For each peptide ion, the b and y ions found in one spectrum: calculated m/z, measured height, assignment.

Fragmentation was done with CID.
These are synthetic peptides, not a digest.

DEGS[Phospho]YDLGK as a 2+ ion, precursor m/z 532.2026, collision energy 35
204.134	50	y2
245.077	390	b2
302.098	50	b3
317.218	60	y3
410.168	210	y7^2+
432.245	70	y4
469.097	80	b4
474.689	120	y8^2+
595.309	40	y5
632.160	50	b5
747.187	50	b6
762.307	140	y6
819.328	999	y7
860.271	30	b7
917.292	20	b8

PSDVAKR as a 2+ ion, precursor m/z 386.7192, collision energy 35
175.119	290	y1
185.092	260	b2
237.163	40	y4^2+
294.677	160	y5^2+
300.119	340	b3
303.214	100	y2
338.193	320	y6^2+
374.251	490	y3
399.187	120	b4
470.225	120	b5
473.319	460	y4
588.346	999	y5
598.320	100	b6
675.378	859	y6

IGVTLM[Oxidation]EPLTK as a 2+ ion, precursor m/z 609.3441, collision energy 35
248.160	80	y2
270.181	100	b3
361.245	30	y3
367.691	50	y6^2+
371.229	160	b4
424.233	50	y7^2+
458.297	450	y4
474.757	90	y8^2+
484.313	120	b5
524.291	500	y9^2+
552.802	190	y10^2+
587.340	390	y5
631.348	90	b6
734.375	759	y6
760.391	190	b7
847.459	559	y7
857.444	30	b8
948.507	999	y8
970.528	160	b9
1047.575	60	y9
1071.575	180	b10
1104.597	130	y10

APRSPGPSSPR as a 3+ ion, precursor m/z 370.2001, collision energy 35
169.097	20	b2
255.145	60	b5^2+
272.172	999	y2
283.656	350	b6^2+
332.182	300	b7^2+
349.185	50	y7^2+
359.204	210	y3
375.698	20	b8^2+
412.230	50	b4
419.214	20	b9^2+
446.236	380	y4
470.752	230	y9^2+
519.278	240	y10^2+
543.289	220	y5
566.305	559	b6
600.310	60	y6

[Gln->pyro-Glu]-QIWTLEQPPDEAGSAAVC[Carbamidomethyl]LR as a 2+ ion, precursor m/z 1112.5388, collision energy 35
411.203	10	b3
448.234	80	y3
512.250	70	b4
547.302	40	y4
574.772	10	y11^2+
618.339	60	y5
623.298	10	y12^2+
625.334	130	b5
671.825	20	y13^2+
689.376	20	y6
735.854	20	y14^2+
754.377	200	b6
776.408	20	y7
800.375	20	y15^2+
833.430	60	y8
856.917	30	y16^2+
882.436	60	b7
904.467	50	y9
907.441	50	y17^2+
979.488	30	b8
1000.481	50	y18^2+
1033.510	20	y10
1057.023	20	y19^2+
1076.541	20	b9
1148.536	20	y11
1191.568	10	b10
1245.589	30	y12
1320.611	20	b11
1342.642	999	y13
1391.648	20	b12
1448.669	10	b13
1470.701	80	y14
1599.743	30	y15
1606.738	20	b15
1677.776	30	b16
1776.844	60	b17

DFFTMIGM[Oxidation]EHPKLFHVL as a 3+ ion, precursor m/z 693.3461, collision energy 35
231.170	20	y2
263.103	100	b2
368.229	10	y3
410.171	60	b3
427.268	30	y7^2+
495.798	30	y8^2+
511.219	80	b4
515.298	10	y4
560.319	40	y9^2+
628.382	140	y5
633.837	40	y10^2+
642.259	90	b5
661.781	70	b11^2+
662.348	430	y11^2+
718.890	649	y12^2+
755.343	80	b6
756.477	50	y6
782.370	20	b13^2+
784.410	579	y13^2+
812.365	30	b7
834.934	999	y14^2+
853.529	80	y7
855.905	20	b14^2+
908.468	839	y15^2+
924.434	390	b15^2+
959.400	10	b8
973.968	130	b16^2+
990.588	20	y8
1225.502	10	b10

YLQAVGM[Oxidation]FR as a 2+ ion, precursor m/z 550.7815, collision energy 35
175.119	10	y1
277.155	130	b2
313.160	40	y5^2+
322.187	80	y2
405.213	230	b3
412.708	310	y7^2+
469.223	110	y3
476.250	220	b4
526.244	999	y4
575.319	410	b5
625.313	330	y5
632.340	40	b6
696.350	509	y6
779.376	50	b7
824.408	360	y7
926.444	30	b8

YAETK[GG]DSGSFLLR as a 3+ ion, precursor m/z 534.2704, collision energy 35
175.119	80	y1
201.147	50	y3^2+
235.108	739	b2
274.681	140	y4^2+
288.203	340	y2
318.197	100	y5^2+
346.708	30	y6^2+
354.172	120	b5^2+
364.150	260	b3
390.224	80	y7^2+
401.287	729	y3
411.685	240	b6^2+
447.738	140	y8^2+
455.201	320	b7^2+
465.198	270	b4
483.712	160	b8^2+
527.228	90	b9^2+
548.355	759	y4
568.807	400	y9^2+
600.762	140	b10^2+
619.330	549	y10^2+
635.388	509	y5
657.304	300	b11^2+
683.852	999	y11^2+
692.409	629	y6
707.336	140	b5
713.846	80	b12^2+
719.370	529	y12^2+
779.441	170	y7
822.363	150	b6
894.468	120	y8
909.395	50	b7
966.416	50	b8
1053.448	30	b9

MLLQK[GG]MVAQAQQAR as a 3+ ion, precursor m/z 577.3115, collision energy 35
175.119	40	y1
245.132	190	b2
246.156	110	y2
251.640	10	y4^2+
287.159	20	y5^2+
351.188	70	y6^2+
358.216	130	b3
374.215	180	y3
386.707	180	y7^2+
430.230	30	b6^2+
436.241	90	y8^2+
479.764	130	b7^2+
486.274	130	b4
502.273	679	y4
515.283	200	b8^2+
573.310	50	y5
614.831	260	b10^2+
622.830	380	y10^2+
678.860	110	b11^2+
686.859	440	y11^2+
701.369	330	y6
728.412	100	b5
743.401	999	y12^2+
772.406	290	y7
778.408	70	b13^2+
799.943	100	y13^2+
859.453	90	b6
871.474	50	y8
958.521	130	b7
1029.558	60	b8
1157.617	10	b9

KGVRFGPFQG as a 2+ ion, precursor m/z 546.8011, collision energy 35
186.124	60	b2
204.098	50	y2
285.192	20	b3
351.166	10	y3
371.722	20	b7^2+
441.293	110	b4
445.256	210	b8^2+
448.219	60	y4
454.243	140	y8^2+
482.754	10	y9^2+
505.241	40	y5
509.285	999	b9^2+
588.362	60	b5
645.383	110	b6
652.309	60	y6
742.436	30	b7
808.410	50	y7
889.504	280	b8
907.478	40	y8
964.500	380	y9

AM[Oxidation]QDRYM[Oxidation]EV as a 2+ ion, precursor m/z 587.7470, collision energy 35
219.080	65	b2
247.129	43	y2
394.164	43	y3
462.165	22	b4
464.686	130	b7^2+
529.208	999	b8^2+
552.228	43	y8^2+
557.228	130	y4
618.266	109	b5
713.329	43	y5
781.330	109	b6
828.356	65	y6
928.365	348	b7
956.414	195	y7

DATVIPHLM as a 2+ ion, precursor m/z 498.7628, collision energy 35
150.058	50	y1
187.071	110	b2
263.142	30	y2
288.119	280	b3
367.695	350	b7^2+
387.187	440	b4
400.201	80	y3
405.731	490	y7^2+
424.237	50	b8^2+
441.249	20	y8^2+
597.324	20	b6
610.338	999	y5
709.407	539	y6
734.383	40	b7
810.454	280	y7
847.467	200	b8

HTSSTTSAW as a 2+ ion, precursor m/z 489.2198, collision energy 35
205.097	400	y1
276.134	60	y2
363.166	30	y3
387.175	50	b8^2+
464.214	20	y4
514.226	20	b5
615.273	50	b6
702.305	90	b7
773.342	999	b8